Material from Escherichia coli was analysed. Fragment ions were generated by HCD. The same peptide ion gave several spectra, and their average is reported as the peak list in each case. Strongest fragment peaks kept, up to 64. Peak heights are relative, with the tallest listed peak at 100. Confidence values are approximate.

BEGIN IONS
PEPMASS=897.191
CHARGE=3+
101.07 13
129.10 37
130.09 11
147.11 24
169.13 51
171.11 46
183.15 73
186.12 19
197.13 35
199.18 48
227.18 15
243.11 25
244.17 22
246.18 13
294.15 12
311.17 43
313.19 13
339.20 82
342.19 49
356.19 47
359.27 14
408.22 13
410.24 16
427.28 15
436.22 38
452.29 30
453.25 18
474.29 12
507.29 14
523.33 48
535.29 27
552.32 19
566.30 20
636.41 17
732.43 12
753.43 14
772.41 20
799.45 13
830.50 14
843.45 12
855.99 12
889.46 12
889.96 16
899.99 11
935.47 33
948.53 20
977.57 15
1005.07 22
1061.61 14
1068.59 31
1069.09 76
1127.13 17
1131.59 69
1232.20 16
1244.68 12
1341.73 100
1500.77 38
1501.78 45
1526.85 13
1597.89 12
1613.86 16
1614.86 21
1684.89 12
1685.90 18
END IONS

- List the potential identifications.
  LIPLMILNALAGKPLPVYGNGQQIR
Confidence: 0.99

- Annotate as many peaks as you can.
  immonium Q: 101.07
a2: 199.18
b2: 227.18
int. ALAG: 313.19
int. PLM: 342.19
y10^2: 566.30
y7: 772.41
y15^2: 799.45
y16^2: 855.99
y8: 935.47
y18^2: 948.53
y19^2: 1005.07
y20^2: 1061.61
y21^2: 1127.13
y10: 1131.59
y23^2: 1232.20
y11: 1244.68
y12: 1341.73
y14: 1526.85
y15: 1597.89

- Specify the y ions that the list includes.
  y7, y8, y10, y11, y12, y14, y15, y16, y18, y19, y20, y21 and y23.

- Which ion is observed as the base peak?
  Peak at m/z 1341.73, assigned y12: the last 12 residues (PLPVYGNGQQIR), charge 1+.

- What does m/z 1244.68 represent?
  m/z 1244.68 = y11; the last 11 residues (LPVYGNGQQIR), charge 1+.